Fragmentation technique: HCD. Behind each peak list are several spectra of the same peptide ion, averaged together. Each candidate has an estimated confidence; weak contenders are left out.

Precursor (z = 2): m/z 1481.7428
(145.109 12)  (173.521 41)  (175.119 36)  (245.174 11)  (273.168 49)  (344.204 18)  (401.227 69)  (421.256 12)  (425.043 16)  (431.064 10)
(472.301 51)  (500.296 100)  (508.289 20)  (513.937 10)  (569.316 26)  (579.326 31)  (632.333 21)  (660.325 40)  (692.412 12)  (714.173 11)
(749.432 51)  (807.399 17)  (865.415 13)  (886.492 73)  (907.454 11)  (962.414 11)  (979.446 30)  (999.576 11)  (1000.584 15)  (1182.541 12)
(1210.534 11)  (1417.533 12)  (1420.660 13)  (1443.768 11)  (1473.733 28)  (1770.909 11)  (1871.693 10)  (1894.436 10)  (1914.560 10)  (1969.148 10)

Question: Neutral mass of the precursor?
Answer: Result 2961.471 Da; calc: (m/z − 1.00728) × 2.

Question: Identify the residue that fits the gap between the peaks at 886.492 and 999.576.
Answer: The step is 113.084; leucine or isoleucine (L/I) has residue mass 113.084 and matches it.

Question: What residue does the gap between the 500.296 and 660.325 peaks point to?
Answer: The separation is 160.029, consistent with cysteine (C) with carbamidomethylation at residue mass 160.031.

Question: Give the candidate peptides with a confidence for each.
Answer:
* (itraq4)-QAGVC(cam)FGDSGSPLVC(cam)NGLIHGIASFVR, 0.99

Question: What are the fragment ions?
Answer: 175.119: y1; 421.256: y3; 508.289: y4; 579.326: y5; 692.412: y6; 749.432: y7; 886.492: y8; 999.576: y9; 1443.768: y13; 273.168: b1; 344.204: b2; 401.227: b3; 500.296: b4; 660.325: b5; 807.399: b6; 979.446: b8; 1210.534: b11; 1420.660: b13; 962.414: b8-NH3; 245.174: a1; 472.301: a4; 632.333: a5; 1182.541: a11; 145.109: intact tag